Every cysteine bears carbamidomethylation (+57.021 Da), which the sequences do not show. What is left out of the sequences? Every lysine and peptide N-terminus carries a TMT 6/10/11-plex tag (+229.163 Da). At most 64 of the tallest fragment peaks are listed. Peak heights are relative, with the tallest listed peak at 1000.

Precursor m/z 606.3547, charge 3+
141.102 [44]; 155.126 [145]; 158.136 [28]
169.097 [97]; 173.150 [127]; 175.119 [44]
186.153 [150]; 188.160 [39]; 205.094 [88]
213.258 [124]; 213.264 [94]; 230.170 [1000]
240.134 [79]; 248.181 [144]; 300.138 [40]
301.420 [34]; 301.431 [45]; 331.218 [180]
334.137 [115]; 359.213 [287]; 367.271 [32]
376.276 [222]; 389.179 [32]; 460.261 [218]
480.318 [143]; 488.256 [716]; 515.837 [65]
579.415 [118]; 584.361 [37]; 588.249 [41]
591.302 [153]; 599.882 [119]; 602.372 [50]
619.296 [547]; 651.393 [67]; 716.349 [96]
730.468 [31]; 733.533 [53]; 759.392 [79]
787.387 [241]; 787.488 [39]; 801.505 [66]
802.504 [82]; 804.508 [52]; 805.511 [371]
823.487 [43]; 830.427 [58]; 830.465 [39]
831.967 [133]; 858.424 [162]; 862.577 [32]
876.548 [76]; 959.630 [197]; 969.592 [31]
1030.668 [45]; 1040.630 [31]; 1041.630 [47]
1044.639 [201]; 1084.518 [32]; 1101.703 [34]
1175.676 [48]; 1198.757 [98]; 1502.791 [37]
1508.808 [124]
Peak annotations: 376.276 = y1 +K, 733.533 = y2 +K, 367.271 = y2++, 862.577 = y3 +E, 959.630 = y4 +P, 480.318 = y4++, 1030.668 = y5 +A, 515.837 = y5++, 1101.703 = y6 +A, 1198.757 = y7 +P, 599.882 = y7++, 359.213 = b1 +E, 488.256 = b2 +E, 619.296 = b3 +M, 716.349 = b4 +P, 787.387 = b5 +A, 858.424 = b6 +A, 1084.518 = b8 +PE, 331.218 = a1, 460.261 = a2, 591.302 = a3, 759.392 = a5, 830.427 = a6, 141.102 = int. PA-CO, 169.097 = int. PA, 240.134 = int. PAA, 300.138 = int. MPA, 584.361 = int. PEK, 823.487 = int. PAAPEK, 230.170 = intact tag
Possible sequences:
#1 EEMPAAPEKK | 99%
Formula: C72[13C]12H140N15[15N]3O23S
Calculated mass: 1816.0373 Da
Mass error: +2.7 ppm
Matched intensity: 64%
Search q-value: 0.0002
From protein: Neurofilament heavy polypeptide (Nefh, P19246)
Protein positions: 1012-1021
Neutral mass: 1816.042 Da
Order not shown by the fragments: none

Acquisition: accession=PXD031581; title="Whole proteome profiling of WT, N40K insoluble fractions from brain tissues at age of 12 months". Biological source: Mus musculus. Conditions of this sample: run type: fraction series; material: hippocampus; time: 12 months of age; extract: RIPA-insoluble fraction (8 M urea, 2% SDS); tmt mix: wild type and N40K transgenic; fraction: 35. Peptides were produced with trypsin as the protease. The mass spectrometer used was Q Exactive HF, with HCD as the fragmentation method.